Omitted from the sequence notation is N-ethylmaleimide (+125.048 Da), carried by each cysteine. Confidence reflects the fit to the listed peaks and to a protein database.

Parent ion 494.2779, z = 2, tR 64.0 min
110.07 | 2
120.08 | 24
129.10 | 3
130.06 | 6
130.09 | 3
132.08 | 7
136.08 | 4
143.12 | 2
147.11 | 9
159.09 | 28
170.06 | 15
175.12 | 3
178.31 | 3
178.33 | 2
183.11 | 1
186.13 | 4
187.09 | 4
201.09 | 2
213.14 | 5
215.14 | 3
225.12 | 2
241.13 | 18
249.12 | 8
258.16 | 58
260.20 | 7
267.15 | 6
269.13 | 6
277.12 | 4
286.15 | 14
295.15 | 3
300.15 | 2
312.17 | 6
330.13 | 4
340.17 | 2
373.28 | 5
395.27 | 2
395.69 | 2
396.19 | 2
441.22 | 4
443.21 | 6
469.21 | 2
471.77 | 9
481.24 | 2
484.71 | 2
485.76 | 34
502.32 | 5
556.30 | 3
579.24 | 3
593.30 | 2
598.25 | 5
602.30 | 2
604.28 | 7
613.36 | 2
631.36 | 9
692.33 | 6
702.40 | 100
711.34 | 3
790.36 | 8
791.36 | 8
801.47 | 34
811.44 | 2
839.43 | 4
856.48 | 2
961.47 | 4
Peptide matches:
  WVAEELLK	near certain
Calculated mass: 986.5437 Da
Error: -2.5 ppm
Backbone bonds with an ion: 7 of 7
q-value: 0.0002
Observed mass: 986.541 Da
Order not shown by the fragments: none
Peak labels: 129.10 -> y1-H2O, 130.09 -> y1-NH3, 147.11 -> y1, 159.09 -> imm W, 201.09 -> int(AE), 258.16 -> a2, 260.20 -> y2, 286.15 -> b2, 300.15 -> int(VAE), 330.13 -> int(AEE), 373.28 -> y3, 443.21 -> int(AEEL), 485.76 -> parent-NH3²⁺, 502.32 -> y4, 613.36 -> y5-H2O, 631.36 -> y5, 702.40 -> y6, 801.47 -> y7

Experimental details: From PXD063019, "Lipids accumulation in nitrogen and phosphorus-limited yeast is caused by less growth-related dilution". The study's record names Yarrowia lipolytica and Rhodotorula toruloides. The proteins underwent trypsin digestion. Ion dissociation was performed by HCD.